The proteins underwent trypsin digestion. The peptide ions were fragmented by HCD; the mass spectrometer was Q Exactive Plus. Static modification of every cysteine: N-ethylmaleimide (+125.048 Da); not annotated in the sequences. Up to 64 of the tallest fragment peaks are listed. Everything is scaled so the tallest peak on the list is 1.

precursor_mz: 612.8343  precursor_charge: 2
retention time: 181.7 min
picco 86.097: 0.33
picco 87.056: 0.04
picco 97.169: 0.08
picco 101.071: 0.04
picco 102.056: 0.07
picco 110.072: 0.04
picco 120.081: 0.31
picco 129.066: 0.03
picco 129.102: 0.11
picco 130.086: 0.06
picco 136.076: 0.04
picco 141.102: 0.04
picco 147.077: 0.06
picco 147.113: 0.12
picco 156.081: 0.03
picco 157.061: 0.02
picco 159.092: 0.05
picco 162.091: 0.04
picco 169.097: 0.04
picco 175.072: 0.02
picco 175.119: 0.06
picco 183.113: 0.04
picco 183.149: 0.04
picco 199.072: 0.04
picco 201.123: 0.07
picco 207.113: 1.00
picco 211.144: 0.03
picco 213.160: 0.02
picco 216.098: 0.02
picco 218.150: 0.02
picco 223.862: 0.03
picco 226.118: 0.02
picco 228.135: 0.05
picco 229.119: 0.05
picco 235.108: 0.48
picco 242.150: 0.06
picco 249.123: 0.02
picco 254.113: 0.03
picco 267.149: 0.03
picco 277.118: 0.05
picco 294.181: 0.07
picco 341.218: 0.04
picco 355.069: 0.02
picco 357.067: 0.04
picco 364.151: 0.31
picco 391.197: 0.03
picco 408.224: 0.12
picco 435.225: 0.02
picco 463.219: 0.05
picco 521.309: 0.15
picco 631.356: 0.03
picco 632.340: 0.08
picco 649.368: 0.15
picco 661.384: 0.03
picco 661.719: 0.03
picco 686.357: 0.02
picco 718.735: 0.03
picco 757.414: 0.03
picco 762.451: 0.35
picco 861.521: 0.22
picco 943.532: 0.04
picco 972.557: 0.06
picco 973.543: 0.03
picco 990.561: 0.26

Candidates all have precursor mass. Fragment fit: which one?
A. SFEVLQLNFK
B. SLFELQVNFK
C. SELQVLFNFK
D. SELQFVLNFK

Answer: A, SFEVLQLNFK. The matched b and y ions number 11 for A, 4 for B, 3 for C and 4 for D.

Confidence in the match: 0.99
Peak assignments: L/I immonium 86.097; N immonium 87.056; Q immonium 101.071; E immonium 102.056; F immonium 120.081; y1-H2O 129.102; y1-NH3 130.086; y1 147.113; EV-CO internal 201.123; a2 207.113; VL internal 213.160; LN internal 228.135; EV internal 229.119; b2 235.108; LQ internal 242.150; FE-CO internal 249.123; FE internal 277.118; y2 294.181; VLQ internal 341.218; b3 364.151; y3-NH3 391.197; y3 408.224; a4 435.225; b4 463.219; y4 521.309; y5-NH3 632.340; y5 649.368; b6-H2O 686.357; y6 762.451; y7 861.521; y8-H2O 972.557; y8-NH3 973.543; y8 990.561